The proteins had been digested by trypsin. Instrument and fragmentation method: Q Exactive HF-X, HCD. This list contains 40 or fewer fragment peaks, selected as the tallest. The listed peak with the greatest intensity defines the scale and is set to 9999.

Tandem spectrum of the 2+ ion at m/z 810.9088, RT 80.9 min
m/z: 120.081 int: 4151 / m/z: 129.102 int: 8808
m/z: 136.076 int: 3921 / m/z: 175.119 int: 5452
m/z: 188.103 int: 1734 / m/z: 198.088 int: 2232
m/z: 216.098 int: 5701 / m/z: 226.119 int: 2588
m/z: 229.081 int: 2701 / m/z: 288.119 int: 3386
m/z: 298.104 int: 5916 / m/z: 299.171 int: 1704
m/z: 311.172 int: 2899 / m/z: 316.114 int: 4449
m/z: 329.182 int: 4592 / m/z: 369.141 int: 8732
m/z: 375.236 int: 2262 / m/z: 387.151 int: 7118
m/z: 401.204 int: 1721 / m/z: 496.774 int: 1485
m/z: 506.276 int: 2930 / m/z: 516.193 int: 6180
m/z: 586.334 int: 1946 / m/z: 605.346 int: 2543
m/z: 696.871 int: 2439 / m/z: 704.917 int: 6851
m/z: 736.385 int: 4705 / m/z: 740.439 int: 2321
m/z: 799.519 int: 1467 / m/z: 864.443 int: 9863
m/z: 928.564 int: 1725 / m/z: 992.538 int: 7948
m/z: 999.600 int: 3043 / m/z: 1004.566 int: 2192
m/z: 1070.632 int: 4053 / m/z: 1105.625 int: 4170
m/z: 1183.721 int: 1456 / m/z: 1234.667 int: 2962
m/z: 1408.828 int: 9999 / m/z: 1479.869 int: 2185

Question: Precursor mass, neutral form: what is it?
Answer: First m/z − 1.00728, then × 2: 1619.803 Da.

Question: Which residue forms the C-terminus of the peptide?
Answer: Arginine, R.

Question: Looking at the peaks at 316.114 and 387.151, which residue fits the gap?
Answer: Difference 71.037, in line with alanine (A) (residue mass 71.037).

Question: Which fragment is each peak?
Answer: 175.12 y1; 375.24 y3; 506.28 y4; 605.35 y5; 736.39 y6; 864.44 y7; 992.54 y8; 496.77 y8++; 1105.63 y9; 1234.67 y10; 696.87 y12++; 229.08 b2; 316.11 b3; 387.15 b4; 516.19 b5; 298.10 b3-H2O; 369.14 b4-H2O; 288.12 a3; 401.20 int SAEL

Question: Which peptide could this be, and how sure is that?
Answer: [+42.0106]-ADSAELKQMVMSLR
Conf.: 99%
Not ruled out: n/a

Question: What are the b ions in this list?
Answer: b2, b3, b4 and b5.